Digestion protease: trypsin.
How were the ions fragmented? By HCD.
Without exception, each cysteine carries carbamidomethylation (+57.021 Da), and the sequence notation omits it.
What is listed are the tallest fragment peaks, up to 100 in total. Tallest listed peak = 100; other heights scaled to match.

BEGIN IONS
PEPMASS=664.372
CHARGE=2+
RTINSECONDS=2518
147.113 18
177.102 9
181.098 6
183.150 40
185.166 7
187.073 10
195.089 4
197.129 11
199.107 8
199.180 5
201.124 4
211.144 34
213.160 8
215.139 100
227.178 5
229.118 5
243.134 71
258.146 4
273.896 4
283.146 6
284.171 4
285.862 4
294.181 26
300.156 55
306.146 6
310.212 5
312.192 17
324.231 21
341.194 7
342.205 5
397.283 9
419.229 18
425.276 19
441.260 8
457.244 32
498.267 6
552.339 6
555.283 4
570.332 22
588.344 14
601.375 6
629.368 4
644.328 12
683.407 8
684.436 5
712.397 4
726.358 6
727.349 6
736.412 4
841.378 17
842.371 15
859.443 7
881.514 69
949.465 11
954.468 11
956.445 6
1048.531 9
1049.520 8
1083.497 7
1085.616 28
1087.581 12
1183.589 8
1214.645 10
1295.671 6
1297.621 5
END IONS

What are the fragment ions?
147.11 y1, 294.18 y2, 457.24 y3, 570.33 y4, 683.41 y5, 342.21 y5++, 881.51 y7, 441.26 y7++, 1085.62 y9, 1214.65 y10, 243.13 b2, 300.16 b3, 215.14 a2, 181.10 int. PT-H2O, 187.07 int. EG, 199.11 int. PT, 199.18 int. LL-CO, 227.18 int. LL, 312.19 int. PTL, 425.28 int. PTLL

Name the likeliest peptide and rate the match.
IEGFPTLLYFK
Certainty: firm, 99%
Next best: nothing close